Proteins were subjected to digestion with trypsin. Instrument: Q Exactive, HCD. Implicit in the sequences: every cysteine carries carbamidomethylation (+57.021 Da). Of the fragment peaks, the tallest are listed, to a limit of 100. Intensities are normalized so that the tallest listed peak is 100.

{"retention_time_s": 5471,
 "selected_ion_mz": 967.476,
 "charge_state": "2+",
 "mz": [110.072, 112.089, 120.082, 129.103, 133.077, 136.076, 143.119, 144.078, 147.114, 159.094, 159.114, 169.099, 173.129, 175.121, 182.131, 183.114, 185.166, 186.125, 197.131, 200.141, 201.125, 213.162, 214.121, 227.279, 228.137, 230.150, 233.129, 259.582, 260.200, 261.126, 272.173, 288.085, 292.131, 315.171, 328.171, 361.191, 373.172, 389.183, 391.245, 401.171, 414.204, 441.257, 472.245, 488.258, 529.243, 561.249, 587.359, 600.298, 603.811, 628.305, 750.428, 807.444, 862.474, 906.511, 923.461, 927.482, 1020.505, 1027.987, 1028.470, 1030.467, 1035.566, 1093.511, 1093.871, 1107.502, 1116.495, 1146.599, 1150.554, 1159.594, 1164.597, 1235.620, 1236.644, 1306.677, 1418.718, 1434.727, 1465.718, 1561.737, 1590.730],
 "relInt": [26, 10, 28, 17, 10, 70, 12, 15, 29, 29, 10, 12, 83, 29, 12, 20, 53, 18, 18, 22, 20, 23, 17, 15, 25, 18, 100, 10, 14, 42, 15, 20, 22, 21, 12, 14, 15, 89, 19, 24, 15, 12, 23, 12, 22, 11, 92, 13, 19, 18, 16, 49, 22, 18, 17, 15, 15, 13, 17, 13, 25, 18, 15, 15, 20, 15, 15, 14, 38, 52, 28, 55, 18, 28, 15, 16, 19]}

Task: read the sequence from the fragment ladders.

The precursor at m/z 967.476, charge 2+, has a neutral mass of 1932.937 Da.

The y ladder begins at 19.018 (water plus a proton) and is read from the C-terminus:
y1 147.114: +128.096 = K
y2 260.200: +113.086 = L/I
y3 391.245: +131.045 = M
y5 587.359: +196.114 = maybe P + V; order not shown
y6 750.428: +163.069 = Y
y7 807.444: +57.016 = G
y8 906.511: +99.067 = V
y9 1035.566: +129.055 = E
y10 1164.597: +129.031 = E
y11 1235.620: +71.023 = A
y13 1434.727: +199.107 = maybe A + Q; order not shown
Delta (MH+ - last y): 499.22 = an unresolved gap

b ions in order from the N-terminus, measured from a proton (1.007):
b(n) 628.305: +627.298 = an unresolved gap
b(n) 1028.470: +400.165 = an unresolved gap

Given the precursor mass, the b ion at 628.305 and the y ion at 1434.727 break bonds that are 128.08 apart: Q
Given the precursor mass, the b ion at 628.305 and the y ion at 1235.620 break bonds that are 71.03 apart: A

Putting the steps together: [499.22]QAAEEVGY[196.114]MLK. This is not a full sequence. Mass does not tell L from I, so L stands for either.

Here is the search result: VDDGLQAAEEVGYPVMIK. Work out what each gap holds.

VDDGL accounts for the 499.22 gap (calc. 499.228).
PV accounts for the 196.114 gap (calc. 196.121).
Total: 1932.950 Da calculated, 1932.937 Da from the precursor.

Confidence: 90%
Peak identities: 587.359 = y5, 136.076 = imm. Y, 1306.677 = y12, 1235.620 = y11, 807.444 = y7, 1164.597 = y10, 147.114 = y1, 1434.727 = y13, 1035.566 = y9, 401.171 = int(DDGL), 288.085 = int(DDG), 391.245 = y3, 628.305 = b6, 906.511 = y8, 129.103 = y1-18, 1028.470 = b10, 750.428 = y6, 414.204 = int(DGLQ), 1146.599 = y10-18, 260.200 = y2, 600.298 = a6, 328.171 = int(PVM), 441.257 = int(PVMI)